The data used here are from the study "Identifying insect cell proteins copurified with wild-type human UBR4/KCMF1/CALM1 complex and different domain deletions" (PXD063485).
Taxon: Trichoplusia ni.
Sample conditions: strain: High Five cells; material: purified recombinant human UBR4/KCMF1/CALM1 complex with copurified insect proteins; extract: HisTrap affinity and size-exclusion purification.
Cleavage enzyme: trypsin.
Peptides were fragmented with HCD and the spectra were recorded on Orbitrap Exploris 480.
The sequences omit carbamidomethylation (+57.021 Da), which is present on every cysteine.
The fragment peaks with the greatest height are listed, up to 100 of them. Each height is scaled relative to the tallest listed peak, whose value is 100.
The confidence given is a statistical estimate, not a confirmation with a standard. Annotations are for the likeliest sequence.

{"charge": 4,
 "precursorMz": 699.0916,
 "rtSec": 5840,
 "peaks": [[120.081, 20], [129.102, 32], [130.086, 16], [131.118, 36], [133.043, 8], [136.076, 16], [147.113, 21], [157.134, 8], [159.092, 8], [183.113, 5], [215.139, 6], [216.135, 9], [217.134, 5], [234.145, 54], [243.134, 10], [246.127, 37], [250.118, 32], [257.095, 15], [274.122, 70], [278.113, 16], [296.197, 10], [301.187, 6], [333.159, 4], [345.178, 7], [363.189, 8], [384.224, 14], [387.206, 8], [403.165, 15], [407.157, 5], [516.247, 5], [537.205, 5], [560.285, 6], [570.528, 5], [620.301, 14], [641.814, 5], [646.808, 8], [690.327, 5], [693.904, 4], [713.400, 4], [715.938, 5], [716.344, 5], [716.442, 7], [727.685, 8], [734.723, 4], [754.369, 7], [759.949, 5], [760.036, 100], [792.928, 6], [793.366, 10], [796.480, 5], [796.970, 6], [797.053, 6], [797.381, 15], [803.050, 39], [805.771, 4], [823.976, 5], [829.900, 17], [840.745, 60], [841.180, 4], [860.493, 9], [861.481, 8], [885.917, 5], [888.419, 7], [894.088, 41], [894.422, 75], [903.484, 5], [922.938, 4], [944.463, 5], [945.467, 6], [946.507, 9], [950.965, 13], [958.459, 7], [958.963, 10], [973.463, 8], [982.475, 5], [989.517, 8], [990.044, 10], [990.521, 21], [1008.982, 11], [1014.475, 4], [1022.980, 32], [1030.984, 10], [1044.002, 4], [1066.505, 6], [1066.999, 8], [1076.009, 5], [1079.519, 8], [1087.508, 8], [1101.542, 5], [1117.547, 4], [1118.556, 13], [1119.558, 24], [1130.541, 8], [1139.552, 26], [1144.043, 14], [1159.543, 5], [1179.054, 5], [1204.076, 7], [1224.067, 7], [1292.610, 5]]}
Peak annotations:
* 147.113 = y1 +K
* 234.145 = y2 +S
* 363.189 = y3 +E
* 620.301 = y5 +WA
* 727.685 = y18+++
* 1139.552 = y19++ +P
* 760.036 = y19+++
* 1204.076 = y20++ +E
* 803.050 = y20+++
* 840.745 = y21+++ +L
* 894.088 = y22+++ +C
* 274.122 = b2 +IC
* 387.206 = b3 +L
* 516.247 = b4 +E
* 129.102 = y1-H2O
* 130.086 = y1-NH3
* 216.135 = y2-H2O
* 345.178 = y3-H2O
* 973.463 = y16-NH3++
* 1008.982 = y17-NH3++
* 1130.541 = y19-H2O++
* 641.814 = b11-H2O++
* 246.127 = a2
* 215.139 = int. LE-CO
* 243.134 = int. LE
* 403.165 = int. CLE
* 120.081 = imm(F)
* 133.043 = imm(C(cam))
* 159.092 = imm(W)
* 894.422 = y22+++ M+1
Putative peptide: ICLEPFAPSRETERIVCDWAESK [90%]
Chemical formula: C121H189N33O39S2
Calculated mass: 2792.3262 Da
Intensity explained: 54%
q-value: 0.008